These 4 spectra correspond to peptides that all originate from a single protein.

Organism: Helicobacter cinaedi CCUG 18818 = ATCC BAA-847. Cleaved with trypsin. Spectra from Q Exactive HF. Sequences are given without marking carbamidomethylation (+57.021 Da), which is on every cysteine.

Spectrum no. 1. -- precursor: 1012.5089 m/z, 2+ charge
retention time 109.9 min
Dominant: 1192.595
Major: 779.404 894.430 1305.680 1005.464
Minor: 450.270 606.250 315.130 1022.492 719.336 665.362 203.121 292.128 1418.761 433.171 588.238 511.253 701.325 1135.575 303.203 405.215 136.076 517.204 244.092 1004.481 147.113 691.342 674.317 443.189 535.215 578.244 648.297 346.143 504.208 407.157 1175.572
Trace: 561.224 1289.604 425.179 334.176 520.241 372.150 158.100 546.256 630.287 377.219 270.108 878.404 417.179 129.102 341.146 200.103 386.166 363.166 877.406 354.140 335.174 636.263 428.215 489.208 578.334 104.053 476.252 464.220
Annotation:
147.113  y1+ +K
303.203  y3+ +GV
450.270  y4+ +F
578.334  y5+ +Q
665.362  y6+ +S
779.404  y7+ +N
894.430  y8+ +N(deam)
1022.492  y9+ +Q
1135.575  y10+ +I
1192.595  y11+ +G
1305.680  y12+ +I
1418.761  y13+ +L
200.103  b3+ +AGA
315.130  b4+ +D
386.166  b5+ +A
443.189  b6+ +G
606.250  b7+ +Y
719.336  b8+ +L
129.102  y1-H2O+
877.406  y8-NH3+
1004.481  y9-H2O+
1005.464  y9-NH3+
1175.572  y11-NH3+
425.179  b6-H2O+
588.238  b7-H2O+
701.325  b8-H2O+
691.342  a8+
244.092  internal QN(deam)
292.128  internal AGY
334.176  internal GYL
363.166  internal SQF
405.215  internal AGYL
407.157  internal DAGY
136.076  imm(Y)
878.404  y8-NH3+ isotope
Putative peptide: AGADAGYLIGIQN(deam)NSQFGVK
Reliability: 90%
Other contenders: AGADAGYLIGIQNN(deam)SQFGVK, probability 5%
Same sequence; the site is what is uncertain.

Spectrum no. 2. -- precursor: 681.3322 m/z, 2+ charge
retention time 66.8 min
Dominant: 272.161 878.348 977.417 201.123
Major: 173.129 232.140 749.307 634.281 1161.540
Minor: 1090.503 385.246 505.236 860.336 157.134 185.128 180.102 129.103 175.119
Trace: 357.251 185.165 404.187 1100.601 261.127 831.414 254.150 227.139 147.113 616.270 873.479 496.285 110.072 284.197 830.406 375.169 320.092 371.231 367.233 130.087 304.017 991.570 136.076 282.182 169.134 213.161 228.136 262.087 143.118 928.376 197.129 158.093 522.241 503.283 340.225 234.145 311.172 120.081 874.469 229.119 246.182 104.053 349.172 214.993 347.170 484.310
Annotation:
175.119  y1+ +R
232.140  y2+ +G
347.170  y3+ +D
404.187  y4+ +G
505.236  y5+ +T
634.281  y6+ +E
749.307  y7+ +D
878.348  y8+ +E
977.417  y9+ +V
1090.503  y10+ +L
1161.540  y11+ +A
201.123  b2+ +SL
272.161  b3+ +A
385.246  b4+ +L
484.310  b5+ +V
158.093  y1-NH3+
616.270  y6-H2O+
860.336  y8-H2O+
254.150  b3-H2O+
367.233  b4-H2O+
173.129  a2+
357.251  a4+
157.134  internal LA-CO
185.128  internal LA
185.165  internal LV-CO
213.161  internal LV
229.119  internal VE
284.197  internal ALV
Putative peptide: SLALVEDETGDGR
Reliability: 99%

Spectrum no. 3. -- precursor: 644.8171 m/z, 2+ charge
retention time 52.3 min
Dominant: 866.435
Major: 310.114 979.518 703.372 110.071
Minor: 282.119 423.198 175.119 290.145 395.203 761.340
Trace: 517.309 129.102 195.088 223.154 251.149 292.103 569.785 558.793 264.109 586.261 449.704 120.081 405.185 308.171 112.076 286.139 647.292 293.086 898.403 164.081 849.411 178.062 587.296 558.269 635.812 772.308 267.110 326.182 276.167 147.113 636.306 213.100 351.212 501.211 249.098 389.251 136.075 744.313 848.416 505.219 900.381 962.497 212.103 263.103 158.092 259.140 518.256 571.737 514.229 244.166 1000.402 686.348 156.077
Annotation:
175.119  y1+ +R
276.167  y2+ +T
389.251  y3+ +L
517.309  y4+ +Q
703.372  y6+ +GE
866.435  y7+ +Y
979.518  y8+ +L
558.793  y9++ +H
310.114  b3+ +N(deam)GH
423.198  b4+ +L
586.261  b5+ +Y
900.381  b8+ +GEQ
158.092  y1-NH3+
259.140  y2-NH3+
686.348  y6-NH3+
848.416  y7-H2O+
849.411  y7-NH3+
962.497  y8-NH3+
292.103  b3-H2O+
293.086  b3-NH3+
405.185  b4-H2O+
282.119  a3+
395.203  a4+
558.269  a5+
635.812  precursor-H2O++
636.306  precursor-NH3++
195.088  internal GH
223.154  internal HL-CO
251.149  internal HL
308.171  internal GHL
110.071  imm(H)
136.075  imm(Y)
Putative peptide: N(deam)GHLYGEQLTR
Reliability: 99%

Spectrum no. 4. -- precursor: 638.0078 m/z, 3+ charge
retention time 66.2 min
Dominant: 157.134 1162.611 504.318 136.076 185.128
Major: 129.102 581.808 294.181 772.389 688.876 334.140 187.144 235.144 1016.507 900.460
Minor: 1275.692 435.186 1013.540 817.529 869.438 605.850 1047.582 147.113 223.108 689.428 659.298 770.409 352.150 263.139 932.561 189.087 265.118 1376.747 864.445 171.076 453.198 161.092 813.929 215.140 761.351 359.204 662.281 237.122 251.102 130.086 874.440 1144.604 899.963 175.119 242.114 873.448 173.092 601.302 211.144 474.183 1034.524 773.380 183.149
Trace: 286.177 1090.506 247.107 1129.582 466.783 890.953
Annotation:
147.113  y1+ +K
294.181  y2+ +F
504.318  y4+ +PI
689.428  y6+ +GK
817.529  y7+ +K
932.561  y8+ +D
466.783  y8++
1047.582  y9+ +D
1162.611  y10+ +N(deam)
581.808  y10++
1275.692  y11+ +I
1376.747  y12+ +T
688.876  y12++
770.409  y13++ +Y
813.929  y14++ +S
864.445  y15++ +T
899.963  y16++ +A
185.128  b2+ +IA
286.177  b3+ +T
129.102  y1-H2O+
130.086  y1-NH3+
1144.604  y10-H2O+
890.953  y16-H2O++
874.440  b16-H2O++
157.134  a2+
161.092  internal TS-CO
171.076  internal TS-H2O
173.092  internal AT
183.149  internal PI-CO
187.144  internal TI-CO
189.087  internal TS
211.144  internal PI
215.140  internal TI
223.108  internal SY-CO
237.122  internal YT-CO
247.107  internal YT-H2O
251.102  internal SY
265.118  internal YT
334.140  internal TSY-H2O
352.150  internal TSY
453.198  internal TSYT
474.183  internal N(deam)DDK
136.076  imm(Y)
Putative peptide: IATSYTIN(deam)DDKGKPIFK
Reliability: 99%

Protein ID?
Outer membrane protein (HCBAA847_1133, A0AAI8QH29).

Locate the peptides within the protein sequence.
AGADAGYLIGIQNNSQFGVK (49-68), SLALVEDETGDGR (158-170), IATSYTINDDKGKPIFK (184-200), NGHLYGEQLTR (248-258).

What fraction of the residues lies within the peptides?
The coverage comes to 61 of 389 residues, or 16%.